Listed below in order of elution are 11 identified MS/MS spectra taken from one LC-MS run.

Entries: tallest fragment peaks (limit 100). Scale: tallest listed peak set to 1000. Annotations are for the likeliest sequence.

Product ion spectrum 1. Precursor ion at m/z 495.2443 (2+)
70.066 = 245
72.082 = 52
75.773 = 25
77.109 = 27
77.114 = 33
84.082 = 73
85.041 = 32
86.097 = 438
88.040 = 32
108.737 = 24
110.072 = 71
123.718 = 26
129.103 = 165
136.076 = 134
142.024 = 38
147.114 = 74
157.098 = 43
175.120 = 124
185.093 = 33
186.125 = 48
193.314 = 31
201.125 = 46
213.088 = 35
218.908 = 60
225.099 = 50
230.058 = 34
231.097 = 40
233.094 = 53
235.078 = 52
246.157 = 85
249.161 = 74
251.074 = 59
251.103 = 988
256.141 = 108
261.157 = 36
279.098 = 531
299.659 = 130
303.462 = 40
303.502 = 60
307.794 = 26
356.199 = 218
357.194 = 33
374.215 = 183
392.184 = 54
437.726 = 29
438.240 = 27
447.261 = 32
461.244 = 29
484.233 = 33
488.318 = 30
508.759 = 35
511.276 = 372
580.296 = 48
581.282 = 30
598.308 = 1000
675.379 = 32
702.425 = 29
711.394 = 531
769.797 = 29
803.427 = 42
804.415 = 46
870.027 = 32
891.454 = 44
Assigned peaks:
175.120: y1+ +R
246.157: y2+ +A
374.215: y3+ +Q
511.276: y4+ +H
256.141: y4++
598.308: y5+ +S
299.659: y5++
711.394: y6+ +L
356.199: y6++
437.726: y7++ +Y
279.098: b2+ +DY
392.184: b3+ +L
357.194: y3-NH3+
580.296: y5-H2O+
581.282: y5-NH3+
88.040: a1+
251.103: a2+
201.125: internal-LS
225.099: internal-SH
86.097: imm(L/I)
110.072: imm(H)
136.076: imm(Y)
Potential peptides:
  DYLSHQAR - confident

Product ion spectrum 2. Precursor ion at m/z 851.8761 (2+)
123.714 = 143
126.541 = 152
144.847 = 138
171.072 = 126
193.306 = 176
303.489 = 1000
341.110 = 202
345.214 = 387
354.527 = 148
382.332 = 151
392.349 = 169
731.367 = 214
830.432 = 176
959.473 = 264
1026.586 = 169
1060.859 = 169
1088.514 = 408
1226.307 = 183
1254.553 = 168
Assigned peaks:
345.214: y3+ +PTK
731.367: y6+ +QEE
830.432: y7+ +V
959.473: y8+ +E
1088.514: y9+ +E
341.110: b3-H2O+
Potential peptides:
  ENDQQEEVQEEPTK - fairly confident

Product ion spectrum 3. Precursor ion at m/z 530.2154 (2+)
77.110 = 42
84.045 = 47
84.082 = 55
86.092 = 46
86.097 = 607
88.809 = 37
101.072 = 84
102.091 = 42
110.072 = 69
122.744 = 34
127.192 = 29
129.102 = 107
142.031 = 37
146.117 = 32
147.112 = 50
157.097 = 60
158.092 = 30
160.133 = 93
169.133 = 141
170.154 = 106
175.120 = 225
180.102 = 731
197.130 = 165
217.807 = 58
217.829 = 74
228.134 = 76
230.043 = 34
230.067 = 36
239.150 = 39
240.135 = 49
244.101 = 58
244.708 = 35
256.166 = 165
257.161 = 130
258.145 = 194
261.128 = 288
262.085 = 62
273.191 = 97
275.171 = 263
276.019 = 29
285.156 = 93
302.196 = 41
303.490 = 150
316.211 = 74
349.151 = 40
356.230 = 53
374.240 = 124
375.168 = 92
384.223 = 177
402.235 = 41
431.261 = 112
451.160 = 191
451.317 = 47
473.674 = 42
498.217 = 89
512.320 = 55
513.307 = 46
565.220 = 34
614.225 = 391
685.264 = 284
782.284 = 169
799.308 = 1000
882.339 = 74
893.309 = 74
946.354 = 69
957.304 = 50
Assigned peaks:
175.120: y1+ +R
451.160: y3+ +C[+58.0055]D
614.225: y4+ +Y
685.264: y5+ +A
799.308: y6+ +N
473.674: y7++ +M[+15.9949]
261.128: b2+ +LM[+15.9949]
375.168: b3+ +N
158.092: y1-NH3+
782.284: y6-NH3+
882.339: y7-CH4SO+
197.130: b2-CH4SO+
498.217: prec-CH4SO++
262.085: internal-M[+15.9949]N
349.151: internal-NAY
86.097: imm(L/I)
Potential peptides:
  LM[+15.9949]NAYC[+58.0055]DR - fairly confident

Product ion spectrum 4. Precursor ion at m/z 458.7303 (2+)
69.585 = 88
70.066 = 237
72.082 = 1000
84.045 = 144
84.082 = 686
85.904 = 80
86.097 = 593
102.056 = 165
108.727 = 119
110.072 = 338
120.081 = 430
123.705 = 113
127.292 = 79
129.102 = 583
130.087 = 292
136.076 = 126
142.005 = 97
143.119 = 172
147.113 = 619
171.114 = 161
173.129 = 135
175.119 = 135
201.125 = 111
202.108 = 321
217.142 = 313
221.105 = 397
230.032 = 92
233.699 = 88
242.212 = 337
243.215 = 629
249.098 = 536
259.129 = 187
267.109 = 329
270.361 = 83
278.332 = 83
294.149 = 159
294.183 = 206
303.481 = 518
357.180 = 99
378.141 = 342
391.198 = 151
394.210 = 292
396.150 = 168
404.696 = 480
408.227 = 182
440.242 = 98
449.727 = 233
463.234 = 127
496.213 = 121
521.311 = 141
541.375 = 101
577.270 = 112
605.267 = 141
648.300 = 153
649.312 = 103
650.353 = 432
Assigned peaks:
147.113: y1+ +K
294.183: y2+ +F
408.227: y3+ +N
521.311: y4+ +L
650.353: y5+ +E
394.210: y6++ +H
267.109: b2+ +EH
396.150: b3+ +E
129.102: y1-H2O+
130.087: y1-NH3+
391.198: y3-NH3+
249.098: b2-H2O+
378.141: b3-H2O+
605.267: b5-H2O+
102.056: a1+
449.727: prec-H2O++
357.180: internal-ELN
84.045: imm(E-H2O)
84.082: imm(K-NH3)
86.097: imm(L/I)
110.072: imm(H)
120.081: imm(F)
Potential peptides:
  EHELNFK - confident

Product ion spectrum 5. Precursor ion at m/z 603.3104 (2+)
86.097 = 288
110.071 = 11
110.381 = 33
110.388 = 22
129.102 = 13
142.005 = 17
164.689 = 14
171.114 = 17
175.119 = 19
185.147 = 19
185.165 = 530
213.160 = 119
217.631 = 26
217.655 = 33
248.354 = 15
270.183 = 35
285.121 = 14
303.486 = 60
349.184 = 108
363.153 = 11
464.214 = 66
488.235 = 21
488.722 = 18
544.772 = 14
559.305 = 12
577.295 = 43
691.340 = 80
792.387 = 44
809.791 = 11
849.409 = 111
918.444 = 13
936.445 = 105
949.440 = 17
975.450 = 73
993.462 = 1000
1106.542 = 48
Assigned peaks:
175.119: y1+ +R
349.184: y3+ +SS
464.214: y4+ +D
577.295: y5+ +L
691.340: y6+ +N
792.387: y7+ +T
849.409: y8+ +G
936.445: y9+ +S
993.462: y10+ +G
1106.542: y11+ +I
213.160: b2+ +VI
270.183: b3+ +G
975.450: y10-H2O+
488.722: y10-NH3++
544.772: y11-H2O++
185.165: a2+
171.114: internal-IG
86.097: imm(L/I)
Potential peptides:
  VIGSGTNLDSSR - confident

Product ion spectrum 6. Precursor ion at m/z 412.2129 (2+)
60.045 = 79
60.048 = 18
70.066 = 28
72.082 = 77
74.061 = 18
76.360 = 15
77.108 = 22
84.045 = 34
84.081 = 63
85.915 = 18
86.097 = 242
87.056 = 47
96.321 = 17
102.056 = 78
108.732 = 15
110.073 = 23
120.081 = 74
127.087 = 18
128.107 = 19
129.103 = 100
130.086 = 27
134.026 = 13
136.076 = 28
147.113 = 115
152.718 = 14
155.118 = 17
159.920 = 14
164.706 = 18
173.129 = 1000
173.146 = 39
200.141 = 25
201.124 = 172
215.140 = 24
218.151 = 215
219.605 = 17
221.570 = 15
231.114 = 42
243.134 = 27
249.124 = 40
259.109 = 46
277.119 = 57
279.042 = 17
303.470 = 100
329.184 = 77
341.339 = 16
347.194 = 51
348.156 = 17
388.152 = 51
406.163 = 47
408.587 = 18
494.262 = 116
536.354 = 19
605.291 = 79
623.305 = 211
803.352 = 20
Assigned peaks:
147.113: y1+ +K
218.151: y2+ +A
347.194: y3+ +E
494.262: y4+ +F
623.305: y5+ +E
201.124: b2+ +SL
129.103: y1-H2O+
130.086: y1-NH3+
200.141: y2-H2O+
329.184: y3-H2O+
605.291: y5-H2O+
60.045: a1+
173.129: a2+
215.140: internal-LE-CO
243.134: internal-LE
249.124: internal-EF-CO
259.109: internal-EF-H2O
277.119: internal-EF
348.156: internal-FEA
388.152: internal-EFE-H2O
406.163: internal-EFE
84.045: imm(E-H2O)
84.081: imm(K-NH3)
86.097: imm(L/I)
102.056: imm(E)
120.081: imm(F)
Potential peptides:
  SLEFEAK - confident

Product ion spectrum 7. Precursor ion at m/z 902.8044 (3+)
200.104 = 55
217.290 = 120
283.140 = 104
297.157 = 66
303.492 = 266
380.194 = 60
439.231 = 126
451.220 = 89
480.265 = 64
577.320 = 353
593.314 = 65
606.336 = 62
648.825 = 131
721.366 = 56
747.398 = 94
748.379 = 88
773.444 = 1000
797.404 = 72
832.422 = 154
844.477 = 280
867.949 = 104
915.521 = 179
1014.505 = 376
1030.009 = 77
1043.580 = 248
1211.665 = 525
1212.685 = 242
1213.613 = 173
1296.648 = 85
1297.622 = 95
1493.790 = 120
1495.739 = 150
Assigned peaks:
480.265: y4+
577.320: y5+ +P
773.444: y7+ +PV
844.477: y8+ +A
915.521: y9+ +A
1043.580: y11+ +GA
1211.665: y13+ +PA
606.336: y13++
1493.790: y16+ +PGQ
747.398: y16++
200.104: b3+ +GAA
297.157: b4+ +P
1213.613: b12+
1495.739: b15+ +PGQ
748.379: b15++
832.422: b17++ +PA
283.140: internal-GPQ
380.194: internal-PGPQ
439.231: internal-PAGAAA
Potential peptides:
  GAAPGPQQQQHLPGQPAGAAAPVPPAHR - fairly confident

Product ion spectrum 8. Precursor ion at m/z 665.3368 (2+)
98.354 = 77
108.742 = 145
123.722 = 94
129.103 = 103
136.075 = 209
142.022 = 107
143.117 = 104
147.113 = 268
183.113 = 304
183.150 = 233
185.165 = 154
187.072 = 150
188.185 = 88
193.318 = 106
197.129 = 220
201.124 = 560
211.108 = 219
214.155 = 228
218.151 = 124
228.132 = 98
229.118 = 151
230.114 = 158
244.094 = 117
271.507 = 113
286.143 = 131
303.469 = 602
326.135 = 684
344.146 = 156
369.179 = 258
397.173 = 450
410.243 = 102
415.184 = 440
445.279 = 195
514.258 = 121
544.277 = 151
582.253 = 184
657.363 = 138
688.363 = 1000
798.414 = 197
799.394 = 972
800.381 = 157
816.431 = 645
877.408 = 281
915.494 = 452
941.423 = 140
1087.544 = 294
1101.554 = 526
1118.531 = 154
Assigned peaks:
147.113: y1+ +K
218.151: y2+ +A
445.279: y4+ +NL
688.363: y7+ +GAD
816.431: y8+ +Q
915.494: y9+ +V
1101.554: y11+ +DA
229.118: b2+ +EV
344.146: b3+ +D
415.184: b4+ +A
514.258: b5+ +V
129.103: y1-H2O+
798.414: y8-H2O+
799.394: y8-NH3+
211.108: b2-H2O+
326.135: b3-H2O+
397.173: b4-H2O+
201.124: a2+
187.072: internal-DA
244.094: internal-GAD
286.143: internal-VDA
Potential peptides:
  EVDAVQGADNLAK - confident

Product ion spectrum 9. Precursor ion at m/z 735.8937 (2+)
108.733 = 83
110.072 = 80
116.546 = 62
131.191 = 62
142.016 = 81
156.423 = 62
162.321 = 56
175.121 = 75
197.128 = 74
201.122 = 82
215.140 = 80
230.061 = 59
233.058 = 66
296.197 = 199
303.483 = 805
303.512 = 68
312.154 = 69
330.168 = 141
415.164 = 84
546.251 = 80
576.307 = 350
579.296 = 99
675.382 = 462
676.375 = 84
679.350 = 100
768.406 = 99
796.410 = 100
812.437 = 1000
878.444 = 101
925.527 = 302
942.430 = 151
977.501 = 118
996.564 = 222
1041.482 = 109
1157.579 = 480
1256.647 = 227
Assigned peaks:
175.121: y1+ +R
576.307: y5+
675.382: y6+ +V
812.437: y7+ +H
925.527: y8+ +L
996.564: y9+ +A
1157.579: y10+ +C[+58.0055]
579.296: y10++
1256.647: y11+ +V
679.350: y12++ +T
215.140: b2+ +LT
546.251: b5+ +VC[+58.0055]A
796.410: b7+ +LH
197.128: b2-H2O+
296.197: b3-H2O+
768.406: a7+
233.058: internal-C[+58.0055]A
110.072: imm(H)
Potential peptides:
  LTVC[+58.0055]ALHVTQTAR - fairly confident

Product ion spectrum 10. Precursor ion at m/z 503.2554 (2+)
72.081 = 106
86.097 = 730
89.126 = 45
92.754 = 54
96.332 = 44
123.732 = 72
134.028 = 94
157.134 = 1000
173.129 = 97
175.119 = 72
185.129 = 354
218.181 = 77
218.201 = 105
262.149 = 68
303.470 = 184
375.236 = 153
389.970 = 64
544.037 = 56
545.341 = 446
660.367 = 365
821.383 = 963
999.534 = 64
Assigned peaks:
175.119: y1+ +R
262.149: y2+ +S
375.236: y3+ +I
545.341: y5+ +GL
660.367: y6+ +D
821.383: y7+ +C[+58.0055]
185.129: b2+ +AL
157.134: a2+
86.097: imm(L/I)
Potential peptides:
  ALC[+58.0055]DGLISR - fairly confident

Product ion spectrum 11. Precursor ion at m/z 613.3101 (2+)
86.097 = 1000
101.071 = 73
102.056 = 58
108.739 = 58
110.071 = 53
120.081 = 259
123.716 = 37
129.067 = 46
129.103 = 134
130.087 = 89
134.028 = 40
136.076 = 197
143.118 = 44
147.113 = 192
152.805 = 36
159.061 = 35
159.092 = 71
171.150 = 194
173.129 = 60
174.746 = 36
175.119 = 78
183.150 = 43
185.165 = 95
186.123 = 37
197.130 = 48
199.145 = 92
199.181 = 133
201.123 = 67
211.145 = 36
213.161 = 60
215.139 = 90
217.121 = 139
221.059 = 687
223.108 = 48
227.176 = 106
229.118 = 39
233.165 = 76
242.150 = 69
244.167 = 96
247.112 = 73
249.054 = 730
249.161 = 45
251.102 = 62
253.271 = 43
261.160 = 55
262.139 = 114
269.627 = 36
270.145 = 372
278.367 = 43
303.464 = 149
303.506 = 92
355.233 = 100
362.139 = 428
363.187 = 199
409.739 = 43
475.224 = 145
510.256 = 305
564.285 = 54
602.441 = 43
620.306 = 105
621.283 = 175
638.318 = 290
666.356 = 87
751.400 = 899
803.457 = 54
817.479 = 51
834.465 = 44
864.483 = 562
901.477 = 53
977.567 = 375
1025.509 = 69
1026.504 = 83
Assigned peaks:
147.113: y1+ +K
262.139: y2+ +D
363.187: y3+ +T
510.256: y4+ +F
638.318: y5+ +Q
751.400: y6+ +L
864.483: y7+ +L
977.567: y8+ +L
249.054: b2+ +SC[+58.0055]
362.139: b3+ +L
475.224: b4+ +L
129.103: y1-H2O+
130.087: y1-NH3+
620.306: y5-H2O+
621.283: y5-NH3+
221.059: a2+
199.181: internal-LL-CO
227.176: internal-LL
242.150: internal-LQ
355.233: internal-LLQ
86.097: imm(L/I)
101.071: imm(Q)
120.081: imm(F)
Potential peptides:
  SC[+58.0055]LLLQFTDK - fairly confident

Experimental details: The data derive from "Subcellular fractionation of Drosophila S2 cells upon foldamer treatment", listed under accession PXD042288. Sample source (organism): Drosophila melanogaster. The study examines how synthetic foldamers that mimic double-stranded DNA affect the chromatin-bound proteome, with a focus on interference with the origin recognition complex. Drosophila cells were grown with 10 µM foldamer or without foldamer for 48 h, then separated into subcellular fractions for proteomic comparison. Recorded for this sample: material: cultured cells; medium: Schneider's Drosophila medium; time: 48 h. The digest was prepared with trypsin. Instrument: Q Exactive HF (fragmentation by HCD).